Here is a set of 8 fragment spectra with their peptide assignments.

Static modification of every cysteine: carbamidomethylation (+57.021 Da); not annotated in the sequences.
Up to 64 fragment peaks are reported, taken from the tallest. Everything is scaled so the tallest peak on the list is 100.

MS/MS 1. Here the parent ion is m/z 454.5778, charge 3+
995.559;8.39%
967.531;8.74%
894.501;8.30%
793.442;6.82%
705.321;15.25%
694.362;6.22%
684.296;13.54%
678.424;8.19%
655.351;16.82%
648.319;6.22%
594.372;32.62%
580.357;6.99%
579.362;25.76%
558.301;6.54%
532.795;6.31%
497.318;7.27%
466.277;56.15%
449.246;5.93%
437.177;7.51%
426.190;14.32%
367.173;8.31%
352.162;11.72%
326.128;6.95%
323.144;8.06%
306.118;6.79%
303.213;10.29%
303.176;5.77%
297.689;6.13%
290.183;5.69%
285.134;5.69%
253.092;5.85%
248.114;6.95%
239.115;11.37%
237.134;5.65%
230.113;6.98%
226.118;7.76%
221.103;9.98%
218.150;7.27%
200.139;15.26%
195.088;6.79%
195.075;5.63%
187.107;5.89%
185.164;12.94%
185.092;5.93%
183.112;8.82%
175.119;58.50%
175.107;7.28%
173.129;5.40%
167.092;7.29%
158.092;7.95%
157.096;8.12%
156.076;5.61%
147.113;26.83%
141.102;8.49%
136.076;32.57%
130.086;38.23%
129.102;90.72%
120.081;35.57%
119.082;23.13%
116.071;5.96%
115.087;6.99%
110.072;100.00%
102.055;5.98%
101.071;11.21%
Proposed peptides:
* TQHTTDVIYKR 99%
PTMs: none; Cleavages seen: 9 of 10; Protein match: Heterochromatin protein 1 (hpo, Q1K612); Order not fixed by the main ion series: T1-Q2
Marked peaks:
m/z 110.072: imm H
m/z 175.119: y1
m/z 466.277: y3
m/z 136.076: imm Y
m/z 579.362: y4
m/z 684.296: b6
m/z 101.071: imm Q
m/z 303.213: y2
m/z 995.559: y8
m/z 367.173: b3
m/z 894.501: y7
m/z 678.424: y5
m/z 158.092: y1-NH3
m/z 230.113: b2
m/z 793.442: y6
m/z 558.301: y9-NH3^2
m/z 449.246: y3-NH3
m/z 290.183: y4^2
m/z 285.134: b5^2

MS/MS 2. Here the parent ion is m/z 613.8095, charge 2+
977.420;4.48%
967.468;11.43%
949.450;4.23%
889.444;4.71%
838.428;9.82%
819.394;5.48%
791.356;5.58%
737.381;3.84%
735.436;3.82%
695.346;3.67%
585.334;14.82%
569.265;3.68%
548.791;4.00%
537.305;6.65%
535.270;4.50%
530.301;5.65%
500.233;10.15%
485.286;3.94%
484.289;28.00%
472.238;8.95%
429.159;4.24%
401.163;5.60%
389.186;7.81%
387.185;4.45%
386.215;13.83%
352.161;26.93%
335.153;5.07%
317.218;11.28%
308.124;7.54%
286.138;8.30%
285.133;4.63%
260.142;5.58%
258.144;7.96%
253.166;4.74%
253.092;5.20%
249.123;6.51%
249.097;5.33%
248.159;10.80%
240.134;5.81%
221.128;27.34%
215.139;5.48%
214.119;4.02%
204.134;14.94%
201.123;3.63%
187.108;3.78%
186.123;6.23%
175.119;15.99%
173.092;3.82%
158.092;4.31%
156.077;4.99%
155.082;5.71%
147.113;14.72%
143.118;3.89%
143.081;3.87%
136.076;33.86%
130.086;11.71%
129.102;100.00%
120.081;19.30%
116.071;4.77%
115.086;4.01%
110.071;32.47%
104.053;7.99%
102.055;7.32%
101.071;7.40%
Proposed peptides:
* MKETAEGYLGK 99%
PTMs: none; Cleavages seen: 7 of 10; Protein match: Endoplasmic reticulum chaperone BiP (grp78, P78695); Order not fixed by the main ion series: M1-K2, A5-E6, G7-Y8
Marked peaks:
m/z 129.102: y1-H2O
m/z 136.076: imm Y
m/z 204.134: y2
m/z 147.113: y1
m/z 130.086: y1-NH3
m/z 967.468: y9
m/z 317.218: y3
m/z 838.428: y8
m/z 104.053: imm M
m/z 389.186: b3
m/z 102.055: imm E
m/z 537.305: y5
m/z 186.123: y2-H2O
m/z 260.142: b2
m/z 949.450: y9-H2O
m/z 737.381: y7
m/z 187.108: y2-NH3

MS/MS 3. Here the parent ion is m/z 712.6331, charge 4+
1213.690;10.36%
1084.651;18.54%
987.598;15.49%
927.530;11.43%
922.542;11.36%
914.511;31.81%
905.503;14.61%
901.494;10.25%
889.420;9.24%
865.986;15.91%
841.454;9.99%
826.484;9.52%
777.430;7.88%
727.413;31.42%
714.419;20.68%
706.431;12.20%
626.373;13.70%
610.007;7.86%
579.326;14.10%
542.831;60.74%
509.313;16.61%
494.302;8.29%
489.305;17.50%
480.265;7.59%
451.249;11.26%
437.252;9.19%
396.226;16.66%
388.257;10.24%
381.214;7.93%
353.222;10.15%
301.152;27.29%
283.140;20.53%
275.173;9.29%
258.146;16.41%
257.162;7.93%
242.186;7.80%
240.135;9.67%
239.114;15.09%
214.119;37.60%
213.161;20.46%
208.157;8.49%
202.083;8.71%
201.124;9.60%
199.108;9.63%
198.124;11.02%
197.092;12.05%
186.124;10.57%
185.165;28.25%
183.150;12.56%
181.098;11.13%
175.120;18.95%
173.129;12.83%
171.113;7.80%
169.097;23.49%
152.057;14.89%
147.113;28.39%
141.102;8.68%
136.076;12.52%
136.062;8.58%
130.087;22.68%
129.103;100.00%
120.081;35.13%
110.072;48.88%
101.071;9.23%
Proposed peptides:
* VNSLKS(+79.97)PTLPPVREPPQTVTHTLQK 85%
* VNSLKSPT(+79.97)LPPVREPPQTVTHTLQK 5%
* VNS(+79.97)LKSPTLPPVREPPQTVTHTLQK 5%
PTMs: phosphorylation on S6; Cleavages seen: 11 of 24; Protein match: Sec7 domain-containing protein (NCU02347, Q7S408); Order not fixed by the main ion series: V1-N2, L4-L9, P11-Q17, T20-H21
Marked peaks, taking the likeliest candidate:
m/z 129.103: y1-H2O
m/z 110.072: imm H
m/z 214.119: b2
m/z 914.511: y16^2
m/z 727.413: y6
m/z 147.113: y1
m/z 301.152: b3
m/z 130.087: y1-NH3
m/z 283.140: b3-H2O
m/z 489.305: y4
m/z 396.226: b4-H2O
m/z 258.146: y2-NH3
m/z 865.986: y15^2
m/z 905.503: y16-H2O^2
m/z 579.326: int(PPVRE)
m/z 197.092: b2-NH3
m/z 927.530: y8
m/z 922.542: b9-H3PO4
m/z 186.124: a2
m/z 388.257: y3
m/z 826.484: y7
m/z 275.173: y2
m/z 889.420: b8-H2O
m/z 101.071: imm Q
m/z 257.162: y2-H2O
m/z 610.007: y16^3

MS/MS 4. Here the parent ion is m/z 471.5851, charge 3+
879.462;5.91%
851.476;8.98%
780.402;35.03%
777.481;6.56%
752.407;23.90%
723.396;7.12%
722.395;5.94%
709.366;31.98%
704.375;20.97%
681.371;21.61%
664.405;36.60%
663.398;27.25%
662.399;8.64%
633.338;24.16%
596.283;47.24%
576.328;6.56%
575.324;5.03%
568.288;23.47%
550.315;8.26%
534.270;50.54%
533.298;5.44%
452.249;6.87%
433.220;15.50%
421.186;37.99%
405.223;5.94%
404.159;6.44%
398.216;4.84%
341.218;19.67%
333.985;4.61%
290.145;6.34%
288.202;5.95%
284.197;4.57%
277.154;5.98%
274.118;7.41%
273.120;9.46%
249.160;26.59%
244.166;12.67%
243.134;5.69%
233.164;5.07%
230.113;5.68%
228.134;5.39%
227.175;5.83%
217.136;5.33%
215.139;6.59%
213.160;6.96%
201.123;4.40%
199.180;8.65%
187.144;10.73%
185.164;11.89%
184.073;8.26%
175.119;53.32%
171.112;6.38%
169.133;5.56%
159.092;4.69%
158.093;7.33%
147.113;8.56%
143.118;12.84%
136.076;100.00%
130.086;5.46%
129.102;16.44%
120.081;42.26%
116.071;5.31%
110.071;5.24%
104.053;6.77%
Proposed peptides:
* REFYLAVLMDR 99%
PTMs: none; Cleavages seen: 8 of 10; Protein match: Succinate--CoA ligase [ADP-forming] subunit beta, mitochondrial (tca-9, Q9P567); Order not fixed by the main ion series: R1-F3
Marked peaks:
m/z 136.076: imm Y
m/z 175.119: y1
m/z 534.270: y4
m/z 596.283: b4
m/z 120.081: imm F
m/z 421.186: y3
m/z 780.402: b6
m/z 709.366: b5
m/z 249.160: int(YL-CO)
m/z 633.338: y5
m/z 752.407: a6
m/z 568.288: a4
m/z 681.371: a5
m/z 704.375: y6
m/z 433.220: b3
m/z 143.118: int(AV-CO)
m/z 185.164: int(VL-CO)
m/z 273.120: y2-NH3
m/z 158.093: y1-NH3
m/z 213.160: int(VL)
m/z 104.053: imm M
m/z 404.159: y3-NH3
m/z 171.112: int(AV)
m/z 290.145: y2
m/z 277.154: int(YL)
m/z 405.223: a3
m/z 284.197: int(LAV)

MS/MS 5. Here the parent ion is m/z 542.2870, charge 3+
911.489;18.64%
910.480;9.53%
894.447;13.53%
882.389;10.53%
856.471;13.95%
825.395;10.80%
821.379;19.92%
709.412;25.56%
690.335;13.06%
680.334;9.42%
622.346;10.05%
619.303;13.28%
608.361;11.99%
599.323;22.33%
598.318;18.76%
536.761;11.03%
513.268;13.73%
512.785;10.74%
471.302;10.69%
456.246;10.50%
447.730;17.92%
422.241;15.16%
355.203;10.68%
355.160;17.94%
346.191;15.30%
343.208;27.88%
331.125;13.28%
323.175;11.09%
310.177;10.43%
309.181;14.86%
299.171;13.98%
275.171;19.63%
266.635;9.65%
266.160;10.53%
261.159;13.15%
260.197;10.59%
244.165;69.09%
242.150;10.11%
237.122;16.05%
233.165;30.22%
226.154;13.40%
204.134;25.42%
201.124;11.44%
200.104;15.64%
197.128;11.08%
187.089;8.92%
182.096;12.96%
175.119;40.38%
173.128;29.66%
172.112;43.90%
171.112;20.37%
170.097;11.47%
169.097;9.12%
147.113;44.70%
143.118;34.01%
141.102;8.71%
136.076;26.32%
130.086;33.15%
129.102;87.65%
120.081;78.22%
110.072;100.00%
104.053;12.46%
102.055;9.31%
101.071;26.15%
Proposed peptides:
* HKEHLQETSIFAGK 99%
PTMs: none; Cleavages seen: 8 of 13; Protein match: Pre-rRNA processing protein Tsr1 (NCU01503, Q1K5K8); Order not fixed by the main ion series: H1-K2, E3-H4, Q6-T8, S9-I10
Marked peaks:
m/z 110.072: imm H
m/z 129.102: y1-H2O
m/z 120.081: imm F
m/z 147.113: y1
m/z 130.086: y1-NH3
m/z 101.071: imm Q
m/z 204.134: y2
m/z 275.171: y3
m/z 422.241: y4
m/z 323.175: b5^2
m/z 536.761: b9-H2O^2
m/z 266.160: b2
m/z 622.346: y6
m/z 266.635: b4^2
m/z 102.055: imm E

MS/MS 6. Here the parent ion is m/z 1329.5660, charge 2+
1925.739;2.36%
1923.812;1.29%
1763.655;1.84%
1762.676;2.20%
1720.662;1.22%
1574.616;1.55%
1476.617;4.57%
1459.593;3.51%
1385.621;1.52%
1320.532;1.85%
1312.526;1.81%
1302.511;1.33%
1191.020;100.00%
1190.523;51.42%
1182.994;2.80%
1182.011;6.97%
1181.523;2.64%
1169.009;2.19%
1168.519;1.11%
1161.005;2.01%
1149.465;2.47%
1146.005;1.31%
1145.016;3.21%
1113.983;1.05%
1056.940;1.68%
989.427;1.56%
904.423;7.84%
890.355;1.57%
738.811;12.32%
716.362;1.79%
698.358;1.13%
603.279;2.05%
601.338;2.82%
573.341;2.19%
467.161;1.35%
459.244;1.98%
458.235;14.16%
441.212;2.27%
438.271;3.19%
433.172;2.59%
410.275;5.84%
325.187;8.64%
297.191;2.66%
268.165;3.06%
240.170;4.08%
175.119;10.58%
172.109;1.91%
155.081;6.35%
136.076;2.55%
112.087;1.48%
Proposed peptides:
* YDPGIGIYGMDFYCCMTRPGER 90%
PTMs: only the fixed ones; Cleavages seen: 9 of 21; Protein match: Large ribosomal subunit protein uL5 (rpl-11, Q7RVN0); Order not fixed by the main ion series: Y1-D2, P3-G4, G9-D11, F12-R18, P19-E21
Marked peaks:
m/z 1191.020: y20^2+i
m/z 1190.523: y20^2
m/z 458.235: y4
m/z 738.811: y11^2
m/z 175.119: y1
m/z 325.187: int(PGIG)
m/z 1182.011: y20-NH3^2
m/z 155.081: int(PG)
m/z 1476.617: y11
m/z 1459.593: y11-NH3
m/z 438.271: int(PGIGI)
m/z 268.165: int(PGI)
m/z 601.338: int(PGIGIY)
m/z 1181.523: y20-H2O^2
m/z 433.172: b4
m/z 136.076: imm Y
m/z 1925.739: b16-H2O
m/z 441.212: y4-NH3
m/z 1762.676: y14-NH3
m/z 603.279: b6
m/z 1312.526: y10-NH3
m/z 716.362: b7
m/z 1056.940: y17^2
m/z 890.355: y14^2
m/z 989.427: y8-NH3
m/z 1574.616: y12-NH3
m/z 112.087: imm R-NH3
m/z 467.161: int(YGMD)
m/z 698.358: b7-H2O

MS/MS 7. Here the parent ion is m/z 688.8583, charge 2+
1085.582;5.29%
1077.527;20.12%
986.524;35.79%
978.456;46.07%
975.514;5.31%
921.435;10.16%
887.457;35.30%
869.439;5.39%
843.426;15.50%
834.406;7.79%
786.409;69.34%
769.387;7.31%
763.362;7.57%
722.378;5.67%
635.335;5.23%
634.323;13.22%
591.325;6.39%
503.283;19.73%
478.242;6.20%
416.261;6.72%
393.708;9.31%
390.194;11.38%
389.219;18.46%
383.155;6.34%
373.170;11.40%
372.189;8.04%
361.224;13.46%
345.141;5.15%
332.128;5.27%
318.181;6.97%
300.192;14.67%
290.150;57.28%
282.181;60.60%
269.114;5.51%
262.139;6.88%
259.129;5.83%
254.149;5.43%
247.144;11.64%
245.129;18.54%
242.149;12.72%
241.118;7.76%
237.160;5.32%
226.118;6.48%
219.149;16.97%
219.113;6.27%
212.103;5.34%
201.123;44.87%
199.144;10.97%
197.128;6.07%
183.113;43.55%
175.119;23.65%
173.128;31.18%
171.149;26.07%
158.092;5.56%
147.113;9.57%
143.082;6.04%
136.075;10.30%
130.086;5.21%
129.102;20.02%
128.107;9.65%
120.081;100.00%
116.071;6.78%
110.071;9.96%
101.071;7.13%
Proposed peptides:
* VTVVGSAEMLQDK 99%
PTMs: none; Cleavages seen: 11 of 12; Protein match: Dolichyl-diphosphooligosaccharide--protein glycosyltransferase subunit WBP1 (NCU00669, Q7SHY4); Order not fixed by the main ion series: V1-T2
Marked peaks:
m/z 282.181: b3-H2O
m/z 978.456: y9
m/z 201.123: b2
m/z 183.113: b2-H2O
m/z 173.128: a2
m/z 1077.527: y10
m/z 129.102: y1-H2O
m/z 503.283: y4
m/z 300.192: b3
m/z 634.323: y5
m/z 373.170: y3-NH3
m/z 390.194: y3
m/z 921.435: y8
m/z 147.113: y1
m/z 372.189: y3-H2O
m/z 834.406: y7
m/z 763.362: y6
m/z 101.071: imm Q
m/z 262.139: y2
m/z 332.128: int(AEM)
m/z 130.086: y1-NH3
m/z 345.141: int(GSAE)

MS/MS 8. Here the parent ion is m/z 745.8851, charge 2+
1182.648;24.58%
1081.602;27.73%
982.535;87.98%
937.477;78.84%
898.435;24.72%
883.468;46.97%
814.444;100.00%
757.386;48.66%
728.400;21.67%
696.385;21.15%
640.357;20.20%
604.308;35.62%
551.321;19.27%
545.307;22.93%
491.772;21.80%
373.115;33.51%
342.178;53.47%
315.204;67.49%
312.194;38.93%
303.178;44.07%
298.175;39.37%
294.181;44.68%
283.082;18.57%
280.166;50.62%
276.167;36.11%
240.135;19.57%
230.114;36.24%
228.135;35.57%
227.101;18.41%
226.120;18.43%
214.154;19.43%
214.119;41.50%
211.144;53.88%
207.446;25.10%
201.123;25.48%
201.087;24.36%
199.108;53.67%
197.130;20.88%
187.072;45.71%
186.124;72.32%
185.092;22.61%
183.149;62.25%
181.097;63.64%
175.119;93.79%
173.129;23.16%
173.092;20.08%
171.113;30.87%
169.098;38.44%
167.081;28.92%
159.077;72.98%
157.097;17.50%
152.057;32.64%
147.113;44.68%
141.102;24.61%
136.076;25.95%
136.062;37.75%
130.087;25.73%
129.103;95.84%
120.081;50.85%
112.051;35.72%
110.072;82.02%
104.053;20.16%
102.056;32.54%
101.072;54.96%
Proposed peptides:
* LPTVVS(+79.97)PITAEQR 99%
PTMs: phosphorylation on S6; Cleavages seen: 6 of 12; Protein match: WD repeat containing protein 57 (NCU09843, Q7S0G9); Order not fixed by the main ion series: L1-P2, V4-S6, P7-I8, T9-E11
Marked peaks:
m/z 814.444: y7
m/z 175.119: y1
m/z 982.535: y9-H3PO4
m/z 183.149: a2
m/z 101.072: imm Q
m/z 211.144: b2
m/z 280.166: int(PTV-H2O)
m/z 883.468: y8-H3PO4
m/z 294.181: b3-H2O
m/z 303.178: y2
m/z 298.175: int(PTV)
m/z 312.194: b3
m/z 604.308: y5
m/z 102.056: imm E
m/z 1081.602: y10-H3PO4
m/z 1182.648: y11-H3PO4
m/z 491.772: y9-H3PO4^2
m/z 640.357: y12-H3PO4^2

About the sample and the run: The sample was sourced from Neurospora crassa. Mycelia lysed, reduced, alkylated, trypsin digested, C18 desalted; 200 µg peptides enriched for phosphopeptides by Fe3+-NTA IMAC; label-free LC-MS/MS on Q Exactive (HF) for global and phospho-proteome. Digest: trypsin.